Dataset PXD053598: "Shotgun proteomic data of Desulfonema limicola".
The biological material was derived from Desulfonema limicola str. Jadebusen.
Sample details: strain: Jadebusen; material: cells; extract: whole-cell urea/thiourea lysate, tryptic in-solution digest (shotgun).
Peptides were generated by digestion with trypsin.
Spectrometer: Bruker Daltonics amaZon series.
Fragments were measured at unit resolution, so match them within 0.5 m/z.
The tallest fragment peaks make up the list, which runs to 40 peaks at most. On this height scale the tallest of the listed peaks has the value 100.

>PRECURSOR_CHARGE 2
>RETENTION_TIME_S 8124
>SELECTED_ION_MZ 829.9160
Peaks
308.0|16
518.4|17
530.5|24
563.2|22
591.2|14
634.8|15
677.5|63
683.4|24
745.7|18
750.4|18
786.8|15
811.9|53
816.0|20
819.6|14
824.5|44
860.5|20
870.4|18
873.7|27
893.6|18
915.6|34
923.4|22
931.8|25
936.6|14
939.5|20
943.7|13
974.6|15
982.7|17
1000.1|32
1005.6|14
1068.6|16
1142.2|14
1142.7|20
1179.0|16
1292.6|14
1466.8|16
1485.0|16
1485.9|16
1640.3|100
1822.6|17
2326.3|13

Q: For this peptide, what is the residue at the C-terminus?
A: Arginine (R)

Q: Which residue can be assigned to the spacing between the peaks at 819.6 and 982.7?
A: The residue matching the gap of 163.1 is tyrosine (Y), residue mass 163.1.

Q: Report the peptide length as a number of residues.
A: Residue count: 14.

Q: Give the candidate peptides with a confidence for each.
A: AVYGLSEVYFNQIR (99%)

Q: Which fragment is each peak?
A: 530.5 y4, 591.2 b6, 634.8 y10 2+, 677.5 y5, 819.6 b8, 939.5 y7, 982.7 b9, 1068.6 y8, 1466.8 b13-H2O, 1485.0 b13, 1485.9 b13 isotope